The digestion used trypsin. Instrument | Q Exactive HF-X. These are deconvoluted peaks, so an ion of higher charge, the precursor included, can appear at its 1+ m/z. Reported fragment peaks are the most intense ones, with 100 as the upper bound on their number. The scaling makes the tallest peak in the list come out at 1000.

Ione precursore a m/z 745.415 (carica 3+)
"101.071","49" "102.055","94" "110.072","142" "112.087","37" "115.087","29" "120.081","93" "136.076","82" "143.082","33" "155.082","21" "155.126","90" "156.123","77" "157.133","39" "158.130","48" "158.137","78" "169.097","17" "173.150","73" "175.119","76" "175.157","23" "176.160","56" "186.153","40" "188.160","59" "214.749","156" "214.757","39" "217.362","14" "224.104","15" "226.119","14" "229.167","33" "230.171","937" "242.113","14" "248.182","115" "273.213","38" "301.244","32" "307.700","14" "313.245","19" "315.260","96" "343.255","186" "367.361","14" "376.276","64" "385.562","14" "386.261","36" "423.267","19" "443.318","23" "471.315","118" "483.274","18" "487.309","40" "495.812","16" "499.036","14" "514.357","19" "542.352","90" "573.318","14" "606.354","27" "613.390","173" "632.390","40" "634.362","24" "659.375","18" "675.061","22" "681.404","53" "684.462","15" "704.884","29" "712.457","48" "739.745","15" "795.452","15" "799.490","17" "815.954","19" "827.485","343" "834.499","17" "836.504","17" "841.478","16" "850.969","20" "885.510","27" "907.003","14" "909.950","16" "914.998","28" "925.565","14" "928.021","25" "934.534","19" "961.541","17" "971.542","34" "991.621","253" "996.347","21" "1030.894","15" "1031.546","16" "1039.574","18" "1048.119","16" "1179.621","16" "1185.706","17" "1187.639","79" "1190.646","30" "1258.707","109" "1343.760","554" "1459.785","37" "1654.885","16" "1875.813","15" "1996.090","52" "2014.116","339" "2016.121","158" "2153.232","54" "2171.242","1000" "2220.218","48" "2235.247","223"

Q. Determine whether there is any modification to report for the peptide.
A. Yes, list a TMT 6/10/11-plex tag on the N-terminus, oxidation on M9, a TMT 6/10/11-plex tag on K11 and a TMT 6/10/11-plex tag on K12.

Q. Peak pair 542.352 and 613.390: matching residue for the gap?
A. It works out to 71.038, which fits alanine (A) (residue mass 71.037).

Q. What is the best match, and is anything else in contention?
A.
1. [+229.1629]-LQAAVDGPM[+15.9949]DK[+229.1629]K[+229.1629]EE | 0.99

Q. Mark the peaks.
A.
101.071: imm. Q
102.055: imm. E
230.171: cleaved tag
315.260: a1+
343.255: b1+
443.318: a2+
471.315: b2+
487.309: y4-H2O++
514.357: a3+
542.352: b3+
613.390: b4+
634.362: y3+
684.462: a5+
712.457: b5+
739.745: precursor-NH3+++
799.490: a6+
827.485: b6+
991.621: y4+
1179.621: b10-CH4SO+
1343.760: y8-CH4SO+

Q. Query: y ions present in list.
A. y3 and y4.

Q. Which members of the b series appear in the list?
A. b1, b2, b3, b4, b5 and b6.

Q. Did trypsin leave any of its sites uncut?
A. 2 left uncut: after K11 and K12.